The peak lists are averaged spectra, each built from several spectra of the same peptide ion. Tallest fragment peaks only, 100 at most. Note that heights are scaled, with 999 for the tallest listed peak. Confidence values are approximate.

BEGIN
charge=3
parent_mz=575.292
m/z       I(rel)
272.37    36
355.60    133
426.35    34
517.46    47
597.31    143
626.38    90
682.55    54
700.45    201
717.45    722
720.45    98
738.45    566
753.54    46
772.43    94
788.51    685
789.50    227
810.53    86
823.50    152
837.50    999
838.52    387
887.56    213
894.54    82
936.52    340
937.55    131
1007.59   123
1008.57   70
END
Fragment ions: 700.45: y6-NH3; 717.45: y6; 720.45: b7-H2O; 738.45: b7; 753.54: y14-H2O++; 788.51: y7; 789.50: y7 isotope; 837.50: b8; 838.52: b8 isotope; 887.56: y8; 936.52: b9; 937.55: b9 isotope; 1007.59: b10; 1008.57: b10 isotope
Proposed peptides:
1. LSDDHGLVVANAEDLR (good)
Elemental formula: C72H118N22O27
Matched intensity: 83%
Bonds covered: 4 of 15
Stretches of unproven order: L1-L7, N11-R16

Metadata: Material from Zea mays was analysed. Fragmentation technique: HCD. MS2 resolution: low (0.5 m/z tolerance).